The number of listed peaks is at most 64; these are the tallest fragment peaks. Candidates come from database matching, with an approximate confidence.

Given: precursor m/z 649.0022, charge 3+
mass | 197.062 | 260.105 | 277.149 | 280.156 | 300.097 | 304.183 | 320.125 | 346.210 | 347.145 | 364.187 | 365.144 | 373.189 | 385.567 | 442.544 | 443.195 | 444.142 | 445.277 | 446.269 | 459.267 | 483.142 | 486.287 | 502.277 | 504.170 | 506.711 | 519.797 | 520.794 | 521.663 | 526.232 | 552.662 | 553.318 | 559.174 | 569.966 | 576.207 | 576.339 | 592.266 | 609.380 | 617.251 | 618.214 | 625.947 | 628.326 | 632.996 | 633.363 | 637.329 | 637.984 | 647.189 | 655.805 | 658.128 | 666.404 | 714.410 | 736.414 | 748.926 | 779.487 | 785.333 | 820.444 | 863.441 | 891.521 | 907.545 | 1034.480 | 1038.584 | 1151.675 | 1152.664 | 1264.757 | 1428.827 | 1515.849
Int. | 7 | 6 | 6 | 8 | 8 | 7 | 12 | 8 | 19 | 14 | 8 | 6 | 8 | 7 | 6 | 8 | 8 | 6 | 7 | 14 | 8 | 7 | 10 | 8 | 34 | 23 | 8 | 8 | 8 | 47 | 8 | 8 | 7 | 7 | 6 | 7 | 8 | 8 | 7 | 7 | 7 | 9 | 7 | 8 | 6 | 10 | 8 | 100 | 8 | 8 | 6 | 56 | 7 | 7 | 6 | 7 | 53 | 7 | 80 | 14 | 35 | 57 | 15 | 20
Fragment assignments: 666.404 y5+; 1038.584 y8+; 1264.757 y10+; 779.487 y6+; 907.545 y7+; 553.318 y4+; 519.797 y8++; 364.187 int(SYL); 1151.675 y9+; 365.144 int(NSY); 714.410 y11++; 576.339 y9++; 260.105 int(MQ); 748.926 y12-H2O++; 373.189 int(IMQ)
Peptide call: DSNNSYLIMQILHLQR
Conf.: almost certain, 99%
Other possibilities: none
Elemental formula: C84H137N25O26S | Calculated mass: 1943.9887 Da | Cleavages seen: 8 of 15 | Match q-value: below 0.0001

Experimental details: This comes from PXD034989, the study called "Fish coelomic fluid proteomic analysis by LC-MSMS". Whole fluids stacked on NuPAGE gel and in-gel trypsin digested; HPLC fractions digested in solution. nanoLC on Aurora C18 column with 120 min (fluids) or 40 min (fractions) gradient, timsTOF Pro PASEF DDA. Peptides were produced with trypsin as the protease. The data come from timsTOF Pro.